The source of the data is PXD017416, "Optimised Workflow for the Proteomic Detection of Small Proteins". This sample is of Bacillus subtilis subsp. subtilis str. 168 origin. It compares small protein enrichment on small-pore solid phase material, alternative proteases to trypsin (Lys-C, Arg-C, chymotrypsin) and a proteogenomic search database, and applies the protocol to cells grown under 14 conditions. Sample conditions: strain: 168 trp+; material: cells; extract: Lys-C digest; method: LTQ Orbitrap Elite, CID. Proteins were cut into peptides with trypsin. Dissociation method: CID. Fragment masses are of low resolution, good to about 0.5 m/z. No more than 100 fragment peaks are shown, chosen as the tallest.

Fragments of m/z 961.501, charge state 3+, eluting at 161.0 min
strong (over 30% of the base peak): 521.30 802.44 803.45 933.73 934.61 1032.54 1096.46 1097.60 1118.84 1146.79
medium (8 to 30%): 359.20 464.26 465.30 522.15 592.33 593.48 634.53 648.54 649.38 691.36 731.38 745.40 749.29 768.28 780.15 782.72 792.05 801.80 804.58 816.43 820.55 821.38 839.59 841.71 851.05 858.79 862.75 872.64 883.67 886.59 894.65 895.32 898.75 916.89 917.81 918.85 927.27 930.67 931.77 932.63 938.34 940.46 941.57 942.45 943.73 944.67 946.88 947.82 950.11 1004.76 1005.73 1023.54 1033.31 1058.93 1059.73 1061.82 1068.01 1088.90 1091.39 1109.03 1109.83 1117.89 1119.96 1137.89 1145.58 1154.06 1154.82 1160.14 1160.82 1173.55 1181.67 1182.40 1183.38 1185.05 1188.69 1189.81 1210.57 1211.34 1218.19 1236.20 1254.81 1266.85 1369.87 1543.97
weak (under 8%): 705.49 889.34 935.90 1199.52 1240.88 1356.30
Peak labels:
1032.54 → y21++
933.73 → y9 or b8
802.44 → b7-H2O
521.30 → y5
1096.46 → b9 or b21++
803.45 → b7-H2O isotope
648.54 → b5
464.26 → y4
1188.69 → y12
1068.01 → y22++
820.55 → b7
1154.06 → y24++
731.38 → b6-H2O
691.36 → y7
1189.81 → y12 isotope
1181.67 → b23++
522.15 → y5 isotope
592.33 → y6
1004.76 → y10
1210.57 → b24++
821.38 → b7 isotope
883.67 → b17++
1254.81 → b11
649.38 → b5 isotope
Putative peptide: [Carbamyl]-ELYQATAIYSANAAAIAIAEIVAGSETK
Posterior probability: 90%
Formula: C127H204N32O44
Monoisotopic mass: 2881.4709 Da
Backbone bonds with an ion: 12 of 27
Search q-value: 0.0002
Protein match: D-alanyl-D-alanine carboxypeptidase DacA (dacA, P08750)
Location: 122-149
Protein's organism: Bacillus subtilis